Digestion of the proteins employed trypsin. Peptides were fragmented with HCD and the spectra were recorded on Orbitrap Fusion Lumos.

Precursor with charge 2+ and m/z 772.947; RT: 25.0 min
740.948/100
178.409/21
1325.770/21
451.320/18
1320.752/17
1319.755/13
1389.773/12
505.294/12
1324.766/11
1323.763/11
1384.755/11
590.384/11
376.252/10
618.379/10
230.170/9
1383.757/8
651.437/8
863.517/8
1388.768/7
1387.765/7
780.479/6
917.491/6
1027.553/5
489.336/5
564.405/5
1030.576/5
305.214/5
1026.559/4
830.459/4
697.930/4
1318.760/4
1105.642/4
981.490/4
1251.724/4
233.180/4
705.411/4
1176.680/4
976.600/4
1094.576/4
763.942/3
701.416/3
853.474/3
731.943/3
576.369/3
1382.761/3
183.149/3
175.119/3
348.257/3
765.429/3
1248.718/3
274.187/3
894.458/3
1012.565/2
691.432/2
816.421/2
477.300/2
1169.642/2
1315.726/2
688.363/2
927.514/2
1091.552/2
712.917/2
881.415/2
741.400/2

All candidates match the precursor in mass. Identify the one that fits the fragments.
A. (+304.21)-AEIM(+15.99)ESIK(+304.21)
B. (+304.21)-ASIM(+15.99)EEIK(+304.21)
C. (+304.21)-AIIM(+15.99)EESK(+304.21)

The answer is A. In terms of matched b and y ions, the counts are 12 for A, 7 for B and 5 for C.

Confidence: 0.99
Explained peaks:
m/z 305.214: cleaved tag
m/z 348.257: a1
m/z 376.252: b1
m/z 451.320: y1
m/z 477.300: a2
m/z 505.294: b2
m/z 564.405: y2
m/z 590.384: a3
m/z 618.379: b3
m/z 651.437: y3
m/z 701.416: b4-CH4SO
m/z 740.948: precursor-CH4SO++
m/z 763.942: precursor-H2O++
m/z 780.479: y4
m/z 830.459: b5-CH4SO
m/z 863.517: y5-CH4SO
m/z 894.458: b5
m/z 917.491: b6-CH4SO
m/z 927.514: y5
m/z 976.600: y6-CH4SO
m/z 981.490: b6
m/z 1030.576: b7-CH4SO
m/z 1094.576: b7
m/z 1105.642: y7-CH4SO
m/z 1169.642: y7